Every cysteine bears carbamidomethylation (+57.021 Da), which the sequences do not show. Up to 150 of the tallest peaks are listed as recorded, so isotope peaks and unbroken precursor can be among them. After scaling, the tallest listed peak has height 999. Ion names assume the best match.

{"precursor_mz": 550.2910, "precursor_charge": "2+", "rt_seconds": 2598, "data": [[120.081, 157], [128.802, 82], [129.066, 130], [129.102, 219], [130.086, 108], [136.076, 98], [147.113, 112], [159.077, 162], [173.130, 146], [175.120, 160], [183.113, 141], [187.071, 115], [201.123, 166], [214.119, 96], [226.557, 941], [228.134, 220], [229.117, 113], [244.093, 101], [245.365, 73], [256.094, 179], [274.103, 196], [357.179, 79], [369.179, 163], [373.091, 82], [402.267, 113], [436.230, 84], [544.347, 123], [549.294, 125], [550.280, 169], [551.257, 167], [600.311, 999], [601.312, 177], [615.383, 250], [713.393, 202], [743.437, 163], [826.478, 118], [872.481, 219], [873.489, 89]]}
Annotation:
mz,ion
175.120,y1 +R
600.311,y5
713.393,y6 +L
826.478,y7 +L
187.071,b2 +DA
274.103,b3 +S
256.094,b3-H2O
369.179,b4-H2O
159.077,a2
601.312,y5 13C
Candidate: DASLLPEAQR (secure, 99%)
Modifications: none
Precursor error: +0.5 ppm
Share of listed intensity explained: 35%
Backbone bonds with an ion: 5 of 9
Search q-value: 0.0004
Order not shown by the fragments: D1-A2, P6-Q9
Probably co-isolated: GAVEQAAAAALK, charge 2, m/z 550.31; its peaks: b2 129.066, y1 147.113, b3 228.134, b4 357.179, y6 544.347, y7 615.383, y8 743.437, y9 872.481

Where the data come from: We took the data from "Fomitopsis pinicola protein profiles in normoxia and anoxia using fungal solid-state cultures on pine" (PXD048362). The sample comes from Fomitopsis pinicola. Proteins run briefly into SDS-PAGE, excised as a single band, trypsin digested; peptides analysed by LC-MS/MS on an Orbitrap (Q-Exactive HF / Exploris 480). Protease for the digest: trypsin. Acquisition was done on Orbitrap Exploris 480.